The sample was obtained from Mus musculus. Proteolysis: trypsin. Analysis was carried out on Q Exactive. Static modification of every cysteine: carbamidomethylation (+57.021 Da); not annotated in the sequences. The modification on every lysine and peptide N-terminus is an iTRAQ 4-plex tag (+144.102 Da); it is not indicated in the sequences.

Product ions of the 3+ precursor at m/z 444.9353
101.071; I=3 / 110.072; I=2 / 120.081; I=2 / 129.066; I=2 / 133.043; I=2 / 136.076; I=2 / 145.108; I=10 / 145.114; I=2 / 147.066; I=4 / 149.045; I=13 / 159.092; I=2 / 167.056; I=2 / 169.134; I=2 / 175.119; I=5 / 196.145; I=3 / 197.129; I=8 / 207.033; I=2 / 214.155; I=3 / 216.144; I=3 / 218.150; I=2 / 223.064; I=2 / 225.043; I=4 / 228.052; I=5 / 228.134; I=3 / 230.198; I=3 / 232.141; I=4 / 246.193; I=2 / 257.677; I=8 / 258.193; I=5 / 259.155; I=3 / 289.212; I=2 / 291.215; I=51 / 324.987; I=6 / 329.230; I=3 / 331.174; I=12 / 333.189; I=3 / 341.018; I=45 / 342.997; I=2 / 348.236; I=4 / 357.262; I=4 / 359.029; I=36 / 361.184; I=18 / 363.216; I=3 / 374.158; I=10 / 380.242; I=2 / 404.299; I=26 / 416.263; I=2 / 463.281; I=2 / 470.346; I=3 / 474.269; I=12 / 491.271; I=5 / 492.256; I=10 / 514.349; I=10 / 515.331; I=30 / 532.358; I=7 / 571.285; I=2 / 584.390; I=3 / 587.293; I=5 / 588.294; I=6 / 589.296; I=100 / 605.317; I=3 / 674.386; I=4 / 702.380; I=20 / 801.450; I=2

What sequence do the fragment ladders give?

For the precursor at m/z 444.9353 in charge state 3+, the neutral mass is 1331.784 Da.

Series: y; read from: C-terminus; start: water plus a proton (19.018):
y1 291.215: +272.197 = K(+144.10)
y2 404.299: +113.084 = L/I
y3 532.358: +128.059 = Q
From: last y ion; to: whole peptide (MH+); difference: 800.43 = a gap (residues unknown)

b series from the N-terminal end, starting value H+ (1.007):
b1 232.141: +231.134 = S with the terminal +144.10
b2 361.184: +129.043 = E
b3 474.269: +113.085 = L/I
b4 589.296: +115.027 = D
b5 702.380: +113.084 = L/I
b6 801.450: +99.070 = V
Between the last b ion and the whole peptide (MH+ - H2O): 513.33 = a gap (residues unknown)

The peptide assignment is SEIDLVQIK, for which the calculated mass is 1331.790 Da. The mass differences alone cannot distinguish L from I.

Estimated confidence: 99%
Matched peaks: 589.296: b4+, 291.215: y1+, 515.331: y3-NH3+, 404.299: y2+, 702.380: b5+, 361.184: b2+, 474.269: b3+, 514.349: y3-H2O+, 145.108: tag ion, 532.358: y3+, 232.141: b1+, 674.386: a5+, 101.071: immonium Q, 228.134: int. VQ, 333.189: a2+, 571.285: b4-H2O+, 801.450: b6+